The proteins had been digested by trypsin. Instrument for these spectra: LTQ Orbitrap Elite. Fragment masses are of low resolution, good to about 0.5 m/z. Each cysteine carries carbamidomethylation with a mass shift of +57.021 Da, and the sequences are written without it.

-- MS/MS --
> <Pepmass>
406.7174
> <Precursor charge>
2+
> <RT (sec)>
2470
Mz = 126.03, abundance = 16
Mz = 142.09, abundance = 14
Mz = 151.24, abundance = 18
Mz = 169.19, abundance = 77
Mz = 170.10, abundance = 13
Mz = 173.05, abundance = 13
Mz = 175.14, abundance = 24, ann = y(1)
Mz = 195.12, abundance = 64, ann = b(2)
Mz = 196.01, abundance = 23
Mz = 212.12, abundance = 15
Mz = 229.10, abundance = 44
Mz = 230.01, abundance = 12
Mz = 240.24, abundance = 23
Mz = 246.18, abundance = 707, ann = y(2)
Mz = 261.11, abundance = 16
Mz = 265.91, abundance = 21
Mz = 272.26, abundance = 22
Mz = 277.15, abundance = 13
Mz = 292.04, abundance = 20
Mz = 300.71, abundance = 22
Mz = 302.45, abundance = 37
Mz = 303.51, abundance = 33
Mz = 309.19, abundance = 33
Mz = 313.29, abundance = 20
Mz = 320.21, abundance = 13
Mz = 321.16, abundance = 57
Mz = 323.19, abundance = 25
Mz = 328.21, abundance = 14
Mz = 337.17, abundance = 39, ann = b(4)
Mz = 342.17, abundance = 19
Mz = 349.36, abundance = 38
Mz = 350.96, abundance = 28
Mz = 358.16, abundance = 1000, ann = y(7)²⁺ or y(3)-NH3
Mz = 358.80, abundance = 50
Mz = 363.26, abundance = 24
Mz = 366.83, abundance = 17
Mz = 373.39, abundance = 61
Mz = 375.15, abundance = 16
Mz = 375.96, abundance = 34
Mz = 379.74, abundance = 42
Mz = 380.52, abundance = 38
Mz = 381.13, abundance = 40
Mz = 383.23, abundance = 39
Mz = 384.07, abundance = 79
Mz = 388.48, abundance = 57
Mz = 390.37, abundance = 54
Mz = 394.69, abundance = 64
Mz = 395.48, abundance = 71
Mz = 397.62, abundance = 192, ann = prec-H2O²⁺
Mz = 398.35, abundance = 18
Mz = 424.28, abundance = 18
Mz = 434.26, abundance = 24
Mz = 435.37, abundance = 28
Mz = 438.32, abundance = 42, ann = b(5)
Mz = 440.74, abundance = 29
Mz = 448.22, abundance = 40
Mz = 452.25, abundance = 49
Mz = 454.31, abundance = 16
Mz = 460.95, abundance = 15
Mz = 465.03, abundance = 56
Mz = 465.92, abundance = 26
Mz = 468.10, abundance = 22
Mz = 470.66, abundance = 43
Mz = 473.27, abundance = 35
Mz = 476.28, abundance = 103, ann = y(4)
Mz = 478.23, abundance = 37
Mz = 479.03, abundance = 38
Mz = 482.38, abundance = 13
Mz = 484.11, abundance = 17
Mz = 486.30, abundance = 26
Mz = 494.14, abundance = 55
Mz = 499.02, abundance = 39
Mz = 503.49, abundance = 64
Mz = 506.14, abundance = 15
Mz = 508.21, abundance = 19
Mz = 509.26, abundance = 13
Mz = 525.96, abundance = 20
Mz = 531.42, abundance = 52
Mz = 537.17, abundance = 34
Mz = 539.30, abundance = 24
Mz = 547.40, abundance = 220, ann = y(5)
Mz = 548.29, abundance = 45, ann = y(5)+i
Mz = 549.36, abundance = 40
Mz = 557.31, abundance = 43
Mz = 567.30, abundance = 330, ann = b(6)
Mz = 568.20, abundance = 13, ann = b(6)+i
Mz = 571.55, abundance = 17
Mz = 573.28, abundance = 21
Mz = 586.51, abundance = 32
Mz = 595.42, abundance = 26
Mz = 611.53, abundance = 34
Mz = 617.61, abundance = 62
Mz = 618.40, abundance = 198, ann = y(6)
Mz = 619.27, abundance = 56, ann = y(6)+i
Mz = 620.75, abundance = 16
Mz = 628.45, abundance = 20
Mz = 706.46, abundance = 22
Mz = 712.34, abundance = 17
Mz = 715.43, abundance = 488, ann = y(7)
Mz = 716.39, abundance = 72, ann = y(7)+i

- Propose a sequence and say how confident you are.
  PPAATEAR, 0.99

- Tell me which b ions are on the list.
  b2, b4, b5 and b6.

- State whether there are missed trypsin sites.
  It has none.